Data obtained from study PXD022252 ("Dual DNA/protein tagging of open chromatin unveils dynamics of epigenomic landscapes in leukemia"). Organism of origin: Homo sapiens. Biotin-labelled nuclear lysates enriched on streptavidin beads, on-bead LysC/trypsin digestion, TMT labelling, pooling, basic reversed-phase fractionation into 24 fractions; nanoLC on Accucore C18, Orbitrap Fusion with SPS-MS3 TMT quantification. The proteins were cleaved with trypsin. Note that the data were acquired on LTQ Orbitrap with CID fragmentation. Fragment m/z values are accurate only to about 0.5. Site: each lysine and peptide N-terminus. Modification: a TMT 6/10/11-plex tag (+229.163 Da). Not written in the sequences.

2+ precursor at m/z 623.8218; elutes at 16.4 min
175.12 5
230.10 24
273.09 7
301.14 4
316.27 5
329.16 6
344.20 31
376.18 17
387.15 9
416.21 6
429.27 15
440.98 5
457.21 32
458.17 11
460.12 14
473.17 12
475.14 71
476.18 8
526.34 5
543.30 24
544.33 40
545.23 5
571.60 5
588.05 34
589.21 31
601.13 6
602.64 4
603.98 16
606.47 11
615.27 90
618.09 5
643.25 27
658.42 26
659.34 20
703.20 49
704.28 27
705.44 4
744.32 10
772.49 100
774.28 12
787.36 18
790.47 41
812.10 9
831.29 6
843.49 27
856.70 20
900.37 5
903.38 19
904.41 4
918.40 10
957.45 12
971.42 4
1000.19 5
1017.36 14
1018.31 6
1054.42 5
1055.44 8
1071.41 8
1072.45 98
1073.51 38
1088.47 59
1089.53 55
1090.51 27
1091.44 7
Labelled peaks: y1 +R = 175.12, y4 +AND = 475.14, y6 +WE = 790.47, y7 +L = 903.38, b1 +N = 344.20, b2 +L = 457.21, b3 +W = 643.25, b4 +E = 772.49, b5 +A = 843.49, b6 +N = 957.45, b7 +D = 1072.45, y2-NH3 = 273.09, y3-NH3 = 387.15, b7-H2O = 1054.42, b7-NH3 = 1055.44, a1 = 316.27, a2 = 429.27, y4 M+1 = 476.18, y7 M+1 = 904.41, b7 M+1 = 1073.51
Assignment: NLWEANDR
Chance of being right: 99%
Elemental formula: C51[13C]4H84N15[15N]O17 | Theoretical neutral mass: 1245.6305 Da | Share of listed intensity explained: 42% | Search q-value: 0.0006 | Protein: DNA dC->dU-editing enzyme APOBEC-3C (APOBEC3C, Q9NRW3) | Position in protein: 23-30 | Organism: Homo sapiens | Measured neutral mass: 1245.629 Da | Order taken from the database: none